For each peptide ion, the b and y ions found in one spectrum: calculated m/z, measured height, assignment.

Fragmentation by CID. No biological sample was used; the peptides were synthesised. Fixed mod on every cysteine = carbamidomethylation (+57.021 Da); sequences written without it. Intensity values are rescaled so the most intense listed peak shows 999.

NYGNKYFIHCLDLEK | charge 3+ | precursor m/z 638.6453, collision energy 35
195.123(23)[y3++]  276.155(23)[y2]  278.114(103)[b2]  289.140(37)[b5++]  309.179(24)[y5++]  335.135(30)[b3]
389.194(179)[y6++]  389.239(179)[y3]  444.206(49)[b7++]  449.178(83)[b4]  457.724(274)[y7++]  504.266(176)[y4]
514.266(91)[y8++]  569.277(92)[b9++]  577.273(66)[b5]  587.800(130)[y9++]  617.350(384)[y5]  649.293(44)[b10++]
669.332(283)[y10++]  733.379(169)[y11++]  740.336(205)[b6]  763.348(238)[b12++]  777.381(265)[y6]  790.401(171)[y12++]
818.911(999)[y13++]  819.890(263)[b13++]  884.412(357)[b14++]  887.405(124)[b7]  900.443(168)[y14++]  914.440(127)[y7]
1000.489(121)[b8]  1027.524(48)[y8]  1137.548(16)[b9]  1174.593(4)[y9]  1337.656(7)[y10]

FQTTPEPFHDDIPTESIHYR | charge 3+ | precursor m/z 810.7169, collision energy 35
238.124(1)[y3++]  276.134(76)[b2]  338.182(30)[y2]  377.182(33)[b3]  453.227(18)[y7++]  475.241(33)[y3]
478.230(32)[b4]  501.754(201)[y8++]  543.256(6)[b9++]  558.296(126)[y9++]  588.325(32)[y4]  615.809(34)[y10++]
658.283(29)[b11++]  673.323(30)[y11++]  675.357(77)[y5]  704.325(79)[b6]  714.825(91)[b12++]  741.852(16)[y12++]
763.352(33)[b13++]  801.378(283)[b7]  804.400(42)[y6]  863.913(173)[y14++]  878.397(36)[b15++]  905.448(59)[y7]
928.434(32)[y15++]  948.446(23)[b8]  976.961(999)[y16++]  978.455(112)[b17++]  1002.500(246)[y8]  1027.484(332)[y17++]
1046.984(97)[b18++]  1078.008(967)[y18++]  1085.505(24)[b9]  1115.584(44)[y9]  1128.516(58)[b19++]  1230.611(25)[y10]
1315.559(44)[b11]  1345.638(8)[y11]  1428.643(89)[b12]  1626.743(2)[b14]  1755.786(2)[b15]

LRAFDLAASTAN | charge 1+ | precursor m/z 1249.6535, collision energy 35
392.178(3)[y4]  488.298(24)[b4]  603.325(999)[b5]  647.336(6)[y7]  716.409(56)[b6]  762.363(2)[y8]
787.446(31)[b7]  858.483(84)[b8]  945.515(30)[b9]  1046.563(68)[b10]  1117.600(337)[b11]  1136.569(27)[y11]

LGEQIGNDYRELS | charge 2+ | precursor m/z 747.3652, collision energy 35
219.134(5)[y2]  300.155(44)[b3]  348.177(9)[y3]  391.688(1)[y6++]  428.214(126)[b4]  477.220(1)[y8++]
504.278(114)[y4]  533.762(12)[y9++]  541.298(197)[b5]  573.781(66)[b10++]  597.791(32)[y10++]  598.320(54)[b6]
638.302(643)[b11++]  662.312(34)[y11++]  667.341(252)[y5]  694.844(833)[b12++]  712.362(26)[b7]  782.368(116)[y6]
827.389(148)[b8]  896.411(132)[y7]  953.432(999)[y8]  990.453(48)[b9]  1066.516(232)[y9]  1146.554(84)[b10]
1194.575(45)[y10]  1275.596(94)[b11]  1323.618(2)[y11]  1380.639(8)[y12]  1388.680(2)[b12]

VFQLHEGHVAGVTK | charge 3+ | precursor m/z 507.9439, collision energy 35
147.113(8)[y1]  174.118(1)[y3++]  202.629(2)[y4++]  247.144(194)[b2]  248.160(72)[y2]  313.176(1)[b5++]
347.229(9)[y3]  356.211(37)[y7++]  375.203(126)[b3]  384.722(160)[y8++]  404.250(66)[y4]  449.243(99)[y9++]
475.287(999)[y5]  488.287(46)[b4]  517.773(388)[y10++]  524.272(74)[b9++]  559.791(80)[b10++]  574.315(859)[y11++]
574.356(859)[y6]  588.301(67)[b11++]  625.346(51)[b5]  637.836(35)[b12++]  638.344(823)[y12++]  688.359(86)[b13++]
711.415(19)[y7]  711.878(750)[y13++]  754.388(76)[b6]  768.436(56)[y8]  811.410(19)[b7]  897.479(49)[y9]
948.469(27)[b8]  1034.538(16)[y10]  1047.537(3)[b9]  1118.574(1)[b10]  1147.622(2)[y11]  1175.596(5)[b11]

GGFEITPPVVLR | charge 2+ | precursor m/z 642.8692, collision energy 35
262.119(24)[b3]  288.203(25)[y2]  340.726(12)[y6++]  387.271(56)[y3]  391.161(123)[b4]  391.250(123)[y7++]
447.792(2)[y8++]  486.340(66)[y4]  504.245(414)[b5]  512.313(18)[y9++]  583.393(19)[y5]  585.848(21)[y10++]
605.293(654)[b6]  680.445(999)[y6]  702.346(5)[b7]  781.493(825)[y7]  799.398(2)[b8]  894.577(151)[y8]
898.467(31)[b9]  997.535(33)[b10]  1023.620(12)[y9]  1110.619(18)[b11]

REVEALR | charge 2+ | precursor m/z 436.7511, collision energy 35
175.119(112)[y1]  257.635(7)[b4++]  286.151(11)[b2]  288.203(999)[y2]  293.153(9)[b5++]  294.179(9)[y5++]
349.695(15)[b6++]  359.240(17)[y3]  385.219(23)[b3]  488.283(25)[y4]  514.262(13)[b4]  585.299(989)[b5]
587.351(54)[y5]  698.383(37)[b6]  716.394(19)[y6]

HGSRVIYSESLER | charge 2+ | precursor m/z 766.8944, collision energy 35
282.120(23)[b3]  304.162(39)[y2]  325.690(8)[b6++]  407.222(27)[b7++]  417.246(45)[y3]  438.221(153)[b4]
442.211(17)[y7++]  450.738(32)[b8++]  504.278(999)[y4]  515.259(85)[b9++]  537.289(74)[b5]  548.288(7)[y9++]
558.775(285)[b10++]  615.317(123)[b11++]  626.338(62)[y10++]  633.320(136)[y5]  650.373(162)[b6]  669.854(152)[y11++]
679.839(286)[b12++]  698.365(189)[y12++]  720.352(187)[y6]  813.437(160)[b7]  883.416(329)[y7]  900.469(54)[b8]
996.500(393)[y8]  1029.511(803)[b9]  1095.568(500)[y9]  1116.543(56)[b10]  1229.627(131)[b11]  1251.669(4)[y10]
1338.701(2)[y11]  1358.670(706)[b12]  1395.723(1)[y12]

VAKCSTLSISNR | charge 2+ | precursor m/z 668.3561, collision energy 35
289.162(48)[y2]  299.208(55)[b3]  324.163(13)[b6++]  345.201(4)[y6++]  376.194(170)[y3]  424.221(13)[b8++]
439.241(16)[y8++]  459.238(247)[b4]  489.278(123)[y4]  519.256(15)[y9++]  524.279(20)[b10++]  546.270(53)[b5]
576.310(321)[y5]  583.303(999)[y10++]  618.822(234)[y11++]  647.318(80)[b6]  689.394(185)[y6]  760.402(163)[b7]
790.442(222)[y7]  847.434(69)[b8]  877.474(535)[y8]  960.518(122)[b9]  1037.504(857)[y9]  1047.550(36)[b10]
1161.593(35)[b11]  1165.599(37)[y10]  1236.636(4)[y11]